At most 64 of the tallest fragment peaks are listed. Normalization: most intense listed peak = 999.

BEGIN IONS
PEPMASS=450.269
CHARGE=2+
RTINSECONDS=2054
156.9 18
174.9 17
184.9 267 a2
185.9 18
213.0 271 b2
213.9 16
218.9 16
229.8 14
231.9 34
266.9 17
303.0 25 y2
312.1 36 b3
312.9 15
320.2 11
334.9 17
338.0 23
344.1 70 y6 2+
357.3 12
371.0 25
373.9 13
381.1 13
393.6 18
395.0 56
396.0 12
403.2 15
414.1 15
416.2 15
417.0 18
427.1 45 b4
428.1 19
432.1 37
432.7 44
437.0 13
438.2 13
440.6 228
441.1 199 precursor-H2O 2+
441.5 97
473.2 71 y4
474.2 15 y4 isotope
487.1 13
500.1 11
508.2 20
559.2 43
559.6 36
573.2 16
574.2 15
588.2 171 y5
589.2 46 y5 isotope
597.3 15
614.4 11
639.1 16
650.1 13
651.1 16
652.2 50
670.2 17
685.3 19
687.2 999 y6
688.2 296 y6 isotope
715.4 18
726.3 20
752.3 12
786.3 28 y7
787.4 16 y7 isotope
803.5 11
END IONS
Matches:
1. IVVN[Deamidated]GLQR (98%)
Modified residues: deamidation on N4
Monoisotopic mass: 898.5236 Da
Cleavages seen: 5 of 7
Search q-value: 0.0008
Residues whose order the peaks leave open: G5-L6, Q7-R8

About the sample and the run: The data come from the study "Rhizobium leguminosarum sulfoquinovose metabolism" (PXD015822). Taxon: Rhizobium cf. leguminosarum. The study examines how Rhizobium leguminosarum metabolises sulfoquinovose by comparing whole-cell proteomes of cultures grown with and without sulfoquinovose. Five biological replicates per growth condition were analysed by label-free quantification. Whole-cell lysates in SDS buffer, acetone precipitation, urea/thiourea resuspension, TCEP reduction, chloroacetamide alkylation, overnight trypsin digestion, C18 StageTip cleanup; label-free DDA on LTQ Orbitrap Elite. Conditions of this sample: material: whole cell lysate; treatment: sulfoquinovose. Protease used: trypsin. The instrument was LTQ Orbitrap Elite, and the fragmentation method was CID. MS2 resolution: low (0.5 m/z tolerance).